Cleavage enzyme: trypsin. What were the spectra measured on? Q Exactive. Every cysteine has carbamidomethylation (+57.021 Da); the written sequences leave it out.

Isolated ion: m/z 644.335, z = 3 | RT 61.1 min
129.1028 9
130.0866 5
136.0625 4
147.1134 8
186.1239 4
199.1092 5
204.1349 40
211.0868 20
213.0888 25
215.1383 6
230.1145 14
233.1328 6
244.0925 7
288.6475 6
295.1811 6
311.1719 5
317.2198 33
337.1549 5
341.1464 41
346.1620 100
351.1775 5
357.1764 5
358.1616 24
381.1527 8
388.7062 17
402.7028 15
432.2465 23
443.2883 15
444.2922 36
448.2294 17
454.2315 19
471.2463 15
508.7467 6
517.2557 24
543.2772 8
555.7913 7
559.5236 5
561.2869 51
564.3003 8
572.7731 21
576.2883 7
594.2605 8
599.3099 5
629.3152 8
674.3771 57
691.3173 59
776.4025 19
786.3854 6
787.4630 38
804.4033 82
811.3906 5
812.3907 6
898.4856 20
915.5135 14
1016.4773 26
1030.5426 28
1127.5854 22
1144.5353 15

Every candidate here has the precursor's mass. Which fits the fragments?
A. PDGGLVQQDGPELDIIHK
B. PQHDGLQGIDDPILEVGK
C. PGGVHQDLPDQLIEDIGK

C, i.e. PGGVHQDLPDQLIEDIGK.

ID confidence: almost certain, 99%
Ion assignments:
129.1028: y1-H2O
130.0866: y1-NH3
147.1134: y1
186.1239: y2-H2O
204.1349: y2
213.0888: int PD
244.0925: int QD
288.6475: b6++
311.1719: b4
317.2198: y3
337.1549: b7-H2O++
341.1464: int PDQ
346.1620: b7++
351.1775: int GGVH
357.1764: int QDL
358.1616: int IED
381.1527: int HQD
402.7028: b8++
432.2465: y4
448.2294: b5
454.2315: int QDLP
471.2463: int LIED
508.7467: b10++
543.2772: y5-H2O
555.7913: y10-NH3++
561.2869: y5
564.3003: y10++
572.7731: b11++
576.2883: b6
629.3152: b12++
674.3771: y6
691.3173: b7
776.4025: a8
786.3854: b8-H2O
787.4630: y7
804.4033: b8
898.4856: y8-NH3
915.5135: y8
1016.4773: b10
1030.5426: y9
1127.5854: y10
1144.5353: b11